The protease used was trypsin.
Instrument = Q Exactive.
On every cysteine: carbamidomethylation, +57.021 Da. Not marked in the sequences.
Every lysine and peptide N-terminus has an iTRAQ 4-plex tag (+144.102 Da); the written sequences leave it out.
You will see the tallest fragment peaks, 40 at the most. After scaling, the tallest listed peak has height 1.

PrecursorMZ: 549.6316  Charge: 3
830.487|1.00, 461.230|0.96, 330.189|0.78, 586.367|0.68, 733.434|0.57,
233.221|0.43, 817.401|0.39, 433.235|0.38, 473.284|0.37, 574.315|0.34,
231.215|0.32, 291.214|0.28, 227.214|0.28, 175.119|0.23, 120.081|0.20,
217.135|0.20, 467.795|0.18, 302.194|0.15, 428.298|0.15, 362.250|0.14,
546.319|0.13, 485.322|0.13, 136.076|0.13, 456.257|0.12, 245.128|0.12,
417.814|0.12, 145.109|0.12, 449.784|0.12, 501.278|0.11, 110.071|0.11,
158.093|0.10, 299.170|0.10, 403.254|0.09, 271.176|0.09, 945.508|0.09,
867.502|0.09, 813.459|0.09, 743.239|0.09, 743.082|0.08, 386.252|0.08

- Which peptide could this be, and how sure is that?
  GQMLQDPFLNALR
P(correct): 99%

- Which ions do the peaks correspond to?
  - 830.487: y7
- 461.230: b3
- 330.189: b2
- 586.367: y5
- 733.434: y6
- 817.401: b6
- 433.235: a3
- 473.284: y4
- 574.315: b4
- 175.119: y1
- 120.081: imm. F
- 217.135: int. PF-CO
- 302.194: a2
- 546.319: a4
- 456.257: y4-NH3
- 245.128: int. PF
- 145.109: whole tag
- 158.093: y1-NH3
- 299.170: int. LNA
- 271.176: y2-NH3
- 945.508: y8
- 813.459: y7-NH3

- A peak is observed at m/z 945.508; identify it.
  For m/z 945.508, the assignment is y8: the last 8 residues (DPFLNALR), charge 1+.

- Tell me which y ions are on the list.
  y1, y4, y5, y6, y7 and y8.

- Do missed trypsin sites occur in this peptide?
  No site was missed.